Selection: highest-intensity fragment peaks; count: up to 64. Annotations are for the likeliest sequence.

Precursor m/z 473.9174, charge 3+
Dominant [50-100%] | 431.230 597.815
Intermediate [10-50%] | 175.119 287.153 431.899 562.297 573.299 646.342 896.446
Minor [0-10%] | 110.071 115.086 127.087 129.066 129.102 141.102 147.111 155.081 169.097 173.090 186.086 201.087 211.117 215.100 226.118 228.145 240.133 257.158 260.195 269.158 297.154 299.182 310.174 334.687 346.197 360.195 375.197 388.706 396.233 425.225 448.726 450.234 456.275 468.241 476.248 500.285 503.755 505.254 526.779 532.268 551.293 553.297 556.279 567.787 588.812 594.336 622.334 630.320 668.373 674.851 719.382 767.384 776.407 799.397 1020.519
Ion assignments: y1 +R 175.119, y3 +AE 375.197, y4 +T 476.248, y5 +P 573.299, y5 2+ 287.153, y7 +PE 799.397, y8 +P 896.446, y8 2+ 448.726, y9 2+ +R 526.779, y10 2+ +A 562.297, y11 2+ +A 597.815, y12 2+ +P 646.342, y12 3+ 431.230, y13 2+ +G 674.851, y13 3+ 450.234, b2 +AG 129.066, b3 +P 226.118, b4 +A 297.154, y5-NH3 556.279, y10-H2O 2+ 553.297, y11-H2O 2+ 588.812, precursor-NH3 3+ 468.241, int GP-CO 127.087, int PA-CO 141.102, int GP 155.081, int PA 169.097, int TA 173.090, int AE 201.087, int AR 228.145, int PAA 240.133, int AAR 299.182, int PAAR 396.233
ID: AGPAARPPEPTAER
Confidence: near certain, 99%
Alternatives: none
PTMs: none | Theoretical neutral mass: 1418.7266 Da | Precursor error: +2.6 ppm | Protein's organism: Homo sapiens

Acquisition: Biological source: Homo sapiens. Digested with trypsin. Precursors were fragmented using HCD.